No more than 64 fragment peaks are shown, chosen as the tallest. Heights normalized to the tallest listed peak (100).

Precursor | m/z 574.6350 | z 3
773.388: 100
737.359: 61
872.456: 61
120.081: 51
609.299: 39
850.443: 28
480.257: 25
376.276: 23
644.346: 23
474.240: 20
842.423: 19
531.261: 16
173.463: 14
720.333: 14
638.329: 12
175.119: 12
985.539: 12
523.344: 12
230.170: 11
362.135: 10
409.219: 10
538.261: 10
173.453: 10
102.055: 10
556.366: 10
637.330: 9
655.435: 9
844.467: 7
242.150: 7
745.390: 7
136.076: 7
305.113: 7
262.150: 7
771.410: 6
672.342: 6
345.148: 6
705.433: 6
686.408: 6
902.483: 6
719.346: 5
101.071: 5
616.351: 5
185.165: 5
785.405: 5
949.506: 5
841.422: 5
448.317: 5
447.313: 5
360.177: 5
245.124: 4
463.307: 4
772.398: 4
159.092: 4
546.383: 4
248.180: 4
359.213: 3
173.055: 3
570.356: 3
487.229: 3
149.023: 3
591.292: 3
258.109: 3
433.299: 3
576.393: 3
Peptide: [+229.1629]-EN[+0.9840]GLEVLQEAFSR [0.99]
Modified residues: a TMT 6/10/11-plex tag on the N-terminus and deamidation on N2
Molecular formula: C72[13C]4H121N18[15N]O26
Calculated mass: 1720.8835 Da
Error: -0.2 ppm
Intensity explained: 70%
Bonds covered: 12 of 12
Organism: Homo sapiens
Precursor neutral mass: 1720.883 Da
Order not fixed by the main ion series: none
Ion assignments:
175.119  y1
262.150  y2
409.219  y3
480.257  y4
609.299  y5
737.359  y6
850.443  y7
949.506  y8
359.213  b1
474.240  b2
531.261  b3
644.346  b4
773.388  b5
872.456  b6
985.539  b7
245.124  y2-NH3
591.292  y5-H2O
719.346  y6-H2O
720.333  y6-NH3
360.177  y6-H2O++
616.351  a4
745.390  a5
844.467  a6
173.055  N[+0.9840]G internal
242.150  LQ internal
258.109  QE internal
101.071  Imm-Q
102.055  Imm-E
120.081  Imm-F
230.170  tag ion

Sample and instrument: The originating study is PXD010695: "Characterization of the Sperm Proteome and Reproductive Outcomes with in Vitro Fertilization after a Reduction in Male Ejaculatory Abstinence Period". Species: Homo sapiens. Sample conditions: material: sperm from semen; clinical group: normal. Enzyme: trypsin. Mass spectrometer Orbitrap Fusion, fragmentation HCD.